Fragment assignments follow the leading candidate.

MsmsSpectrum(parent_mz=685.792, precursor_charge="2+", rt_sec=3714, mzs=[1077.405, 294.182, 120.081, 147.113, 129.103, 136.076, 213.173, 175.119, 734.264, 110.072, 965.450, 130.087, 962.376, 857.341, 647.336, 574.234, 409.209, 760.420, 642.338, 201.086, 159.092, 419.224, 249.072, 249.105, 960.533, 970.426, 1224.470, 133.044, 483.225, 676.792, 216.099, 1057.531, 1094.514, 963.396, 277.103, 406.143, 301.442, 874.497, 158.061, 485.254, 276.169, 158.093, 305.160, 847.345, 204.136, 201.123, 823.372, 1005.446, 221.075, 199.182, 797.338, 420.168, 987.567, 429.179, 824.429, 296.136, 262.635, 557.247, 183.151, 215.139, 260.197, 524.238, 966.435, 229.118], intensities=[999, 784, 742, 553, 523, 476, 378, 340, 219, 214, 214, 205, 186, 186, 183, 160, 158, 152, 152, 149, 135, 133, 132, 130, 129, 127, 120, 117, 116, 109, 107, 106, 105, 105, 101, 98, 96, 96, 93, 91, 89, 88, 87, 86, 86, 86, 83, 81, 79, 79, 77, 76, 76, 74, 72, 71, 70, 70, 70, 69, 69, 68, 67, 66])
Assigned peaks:
y_1 +K 147.113
y_2 +F 294.182
y_3 +D 409.209
y_4 +D 524.238
y_8 965.450
y_8++ 483.225
b_3 +M(ox)FE(-h2o) 406.143
b_5 +PA 574.234
b_6 +C(cam) 734.264
b_7 +L 847.345
b_8 +D 962.376
b_9 +D 1077.405
b_10 +F 1224.470
y_1-H2O 129.103
y_1-NH3 130.087
y_2-H2O 276.169
b_2-H2O 277.103
p-H2O++ 676.792
int(LD-CO) 201.123
int(LD) 229.118
Imm-F 120.081
Imm-C(cam) 133.044
Proposed sequence: M(ox)FE(-h2o)PAC(cam)LDDFK 80%
Neutral mass: 1369.569 Da

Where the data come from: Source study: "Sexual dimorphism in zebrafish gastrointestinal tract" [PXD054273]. This sample is of Danio rerio origin. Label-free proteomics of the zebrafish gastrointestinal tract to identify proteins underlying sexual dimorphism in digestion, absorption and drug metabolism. Enzyme used for proteolysis: trypsin. Spectra were recorded on Q Exactive HF using HCD fragmentation.